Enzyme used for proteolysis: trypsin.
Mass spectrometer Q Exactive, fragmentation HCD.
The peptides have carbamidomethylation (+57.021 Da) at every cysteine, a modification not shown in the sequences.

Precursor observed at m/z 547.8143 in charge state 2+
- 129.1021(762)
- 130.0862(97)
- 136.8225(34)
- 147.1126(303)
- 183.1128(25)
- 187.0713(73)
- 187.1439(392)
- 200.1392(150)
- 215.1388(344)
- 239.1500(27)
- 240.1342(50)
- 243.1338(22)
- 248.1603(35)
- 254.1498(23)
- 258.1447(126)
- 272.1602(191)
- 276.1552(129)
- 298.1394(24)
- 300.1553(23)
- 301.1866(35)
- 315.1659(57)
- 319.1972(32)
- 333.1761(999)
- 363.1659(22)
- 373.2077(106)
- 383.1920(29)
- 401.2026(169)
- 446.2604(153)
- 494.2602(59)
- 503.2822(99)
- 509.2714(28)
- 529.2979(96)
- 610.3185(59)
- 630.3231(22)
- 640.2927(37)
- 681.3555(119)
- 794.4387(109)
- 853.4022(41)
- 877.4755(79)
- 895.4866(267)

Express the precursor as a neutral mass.
The expression (m/z − 1.00728) × 2 evaluates to 1093.614 Da.

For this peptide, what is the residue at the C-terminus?
Lysine, K.

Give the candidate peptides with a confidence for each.
AKTLATW[+3.9949]ATK [0.90]

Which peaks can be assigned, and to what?
129.1021 -> y1-H2O | 130.0862 -> y1-NH3 | 147.1126 -> y1 | 183.1128 -> b2-NH3 | 200.1392 -> b2 | 248.1603 -> y2 | 301.1866 -> b3 | 319.1972 -> y3 | 363.1659 -> internal ATW[+3.9949] | 509.2714 -> y4 | 610.3185 -> y5 | 681.3555 -> y6 | 794.4387 -> y7 | 877.4755 -> y8-H2O | 895.4866 -> y8